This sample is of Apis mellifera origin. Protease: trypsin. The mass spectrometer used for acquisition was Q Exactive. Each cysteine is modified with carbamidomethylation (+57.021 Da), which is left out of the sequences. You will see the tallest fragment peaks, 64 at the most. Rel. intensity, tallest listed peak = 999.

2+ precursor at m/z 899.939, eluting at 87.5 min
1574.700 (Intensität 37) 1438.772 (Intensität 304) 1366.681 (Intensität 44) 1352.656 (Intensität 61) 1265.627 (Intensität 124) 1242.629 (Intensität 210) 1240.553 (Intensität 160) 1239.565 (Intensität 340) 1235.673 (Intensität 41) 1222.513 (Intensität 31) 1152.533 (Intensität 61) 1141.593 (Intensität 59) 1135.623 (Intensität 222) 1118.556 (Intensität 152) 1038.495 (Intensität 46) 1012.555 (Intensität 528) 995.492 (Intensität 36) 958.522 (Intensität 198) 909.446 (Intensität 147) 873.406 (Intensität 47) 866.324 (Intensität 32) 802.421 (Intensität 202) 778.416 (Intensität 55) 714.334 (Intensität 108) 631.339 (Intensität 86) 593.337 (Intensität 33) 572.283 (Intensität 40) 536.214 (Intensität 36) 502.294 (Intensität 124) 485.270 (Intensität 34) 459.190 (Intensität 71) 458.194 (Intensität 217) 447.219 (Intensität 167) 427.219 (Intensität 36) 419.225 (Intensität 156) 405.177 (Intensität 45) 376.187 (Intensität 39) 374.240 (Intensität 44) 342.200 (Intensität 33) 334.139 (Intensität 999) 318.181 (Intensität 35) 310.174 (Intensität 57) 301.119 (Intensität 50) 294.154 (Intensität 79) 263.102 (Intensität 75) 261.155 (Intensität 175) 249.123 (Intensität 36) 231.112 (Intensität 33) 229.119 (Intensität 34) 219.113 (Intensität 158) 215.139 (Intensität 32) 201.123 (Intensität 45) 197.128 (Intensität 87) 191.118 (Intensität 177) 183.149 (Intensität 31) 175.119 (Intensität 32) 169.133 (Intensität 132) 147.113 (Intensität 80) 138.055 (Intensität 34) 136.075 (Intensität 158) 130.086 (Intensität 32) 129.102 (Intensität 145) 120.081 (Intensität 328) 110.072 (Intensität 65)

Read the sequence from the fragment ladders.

Since the precursor at m/z 899.939 has charge 2+, its neutral mass is 1797.863 Da.

From a start of water plus a proton (19.018), the y ions read from the C-terminal end:
y1 147.113: +128.095 = K
y2 261.155: +114.042 = N
y3 374.240: +113.085 = L/I
y4 502.294: +128.054 = Q
y5 631.339: +129.045 = E
y6 778.416: +147.077 = F
y7 909.446: +131.030 = M
y8 1038.495: +129.049 = E
y9 1152.533: +114.038 = N
y10 1239.565: +87.032 = S
y11 1352.656: +113.091 = L/I
The whole peptide (MH+) lies 446.21 above the last y ion, matching an open gap

Beginning at a proton (1.007), read the b ions from the N-terminus:
b2 219.113: +218.106 = a gap that fits A + F (order open)
b3 334.139: +115.026 = D
b4 447.219: +113.080 = L/I

From these steps alone: <218.106>DLLSNEMFEQLNK. Read L as L or I.

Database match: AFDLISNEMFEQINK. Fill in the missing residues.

AF weighs 218.106, for the gap of 218.106.
Calculated mass 1797.861 Da; observed 1797.863 Da.

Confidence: 0.99
Fragment ions:
120.081  immonium F
129.102  y1-H2O
130.086  y1-NH3
147.113  y1
191.118  a2
201.123  int(IS)
219.113  b2
229.119  int(DL)
261.155  y2
263.102  int(FD)
334.139  b3
342.200  int(DLI)
374.240  y3
376.187  int(FDL)
405.177  int(FEQ)
419.225  a4
447.219  b4
485.270  y4-NH3
502.294  y4
536.214  int(MFEQ)
631.339  y5
778.416  y6
873.406  b8-NH3
909.446  y7
1038.495  y8
1152.533  y9
1239.565  y10
1352.656  y11
Looks chimeric with: FTIPVTEPLPSWSGIR (2+), giving y1 175.119, b2 249.123, y7 802.421, y9 1012.555, y10 1141.593, y13 1438.772